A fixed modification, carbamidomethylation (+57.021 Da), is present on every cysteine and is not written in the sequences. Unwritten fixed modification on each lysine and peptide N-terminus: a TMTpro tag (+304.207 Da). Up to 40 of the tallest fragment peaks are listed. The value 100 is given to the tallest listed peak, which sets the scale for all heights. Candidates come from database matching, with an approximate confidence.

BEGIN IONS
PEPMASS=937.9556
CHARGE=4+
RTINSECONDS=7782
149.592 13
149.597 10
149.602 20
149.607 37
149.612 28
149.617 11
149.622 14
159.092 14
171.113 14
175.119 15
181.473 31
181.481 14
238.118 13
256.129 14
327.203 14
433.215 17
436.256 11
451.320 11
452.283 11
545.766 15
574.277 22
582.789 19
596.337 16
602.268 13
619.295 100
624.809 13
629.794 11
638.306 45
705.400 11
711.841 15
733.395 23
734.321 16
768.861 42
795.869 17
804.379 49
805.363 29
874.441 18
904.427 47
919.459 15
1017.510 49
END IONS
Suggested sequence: FGSHGEGNGQFNAPTGVAVDSNGNIIVADWGNSR
Confidence: 99%
Not ruled out: none close
Chemical formula: C155[13C]7H243N47[15N]2O54
Calculated mass: 3747.7951 Da
Error: -0.5 ppm
Share of listed intensity explained: 72%
Measured neutral mass: 3747.793 Da
Order not shown by the fragments: G2-S3, G5-E6, G7-N8, P14-I25, G31-S33
Identified fragments: y1 (175.119) | y4 (433.215) | y5 (619.295) | y6 (734.321) | y7 (805.363) | y8 (904.427) | y9 (1017.510) | b1 (452.283) | b3 (596.337) | b4 (733.395) | b6 (919.459) | b8^2+ (545.766) | b9^2+ (574.277) | b10^2+ (638.306) | b11^2+ (711.841) | b12^2+ (768.861) | b13^2+ (804.379) | y5-NH3 (602.268) | b10-NH3^2+ (629.794) | b13-NH3^2+ (795.869) | a4 (705.400) | int VA (171.113) | int PTG-H2O (238.118) | int PTG (256.129) | int GVAV (327.203) | imm. W (159.092)

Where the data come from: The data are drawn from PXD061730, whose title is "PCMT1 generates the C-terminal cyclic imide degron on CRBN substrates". Species listed for the study: Homo sapiens and Mus musculus. Sample details: run type: fraction series; material: hippocampus; tmt channels: wild type and Crbn knockout mice (4 each); fraction: 10. Enzymatic digestion was performed using trypsin. The spectra come from Orbitrap Eclipse, and fragmentation was by HCD.